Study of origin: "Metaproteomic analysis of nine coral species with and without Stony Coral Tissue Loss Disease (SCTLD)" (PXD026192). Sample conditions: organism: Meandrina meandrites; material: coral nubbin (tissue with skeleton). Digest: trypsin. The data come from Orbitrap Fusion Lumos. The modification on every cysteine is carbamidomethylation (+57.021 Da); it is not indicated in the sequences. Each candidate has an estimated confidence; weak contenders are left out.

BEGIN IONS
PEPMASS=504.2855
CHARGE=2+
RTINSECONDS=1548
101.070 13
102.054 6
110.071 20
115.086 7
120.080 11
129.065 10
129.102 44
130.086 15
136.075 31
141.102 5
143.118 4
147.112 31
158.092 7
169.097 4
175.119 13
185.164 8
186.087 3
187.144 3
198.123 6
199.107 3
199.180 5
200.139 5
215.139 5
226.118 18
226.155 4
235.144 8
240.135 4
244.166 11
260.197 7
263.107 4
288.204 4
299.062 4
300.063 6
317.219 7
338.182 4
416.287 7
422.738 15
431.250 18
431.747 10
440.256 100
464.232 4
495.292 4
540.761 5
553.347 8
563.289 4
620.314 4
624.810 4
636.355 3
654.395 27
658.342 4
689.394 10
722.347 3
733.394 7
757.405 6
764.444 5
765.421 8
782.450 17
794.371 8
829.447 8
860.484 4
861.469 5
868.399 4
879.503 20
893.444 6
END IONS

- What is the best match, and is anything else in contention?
  GAPQTHVGLK
Est. probability: 0.99

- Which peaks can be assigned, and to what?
  101.070 is a2 | 110.071 is imm. H | 129.065 is b2 | 129.102 is y1-H2O | 130.086 is y1-NH3 | 141.102 is internal AP-CO | 147.112 is y1 | 169.097 is internal AP | 198.123 is a3 | 226.118 is b3 | 260.197 is y2 | 317.219 is y3 | 338.182 is internal THV | 416.287 is y4 | 431.250 is y8-H2O++ | 431.747 is y8-NH3++ | 440.256 is y8++ | 553.347 is y5 | 620.314 is internal PQTHVG | 654.395 is y6 | 764.444 is y7-H2O | 765.421 is y7-NH3 | 782.450 is y7 | 861.469 is b9 | 879.503 is y8

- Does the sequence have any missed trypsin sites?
  Missed sites: 0.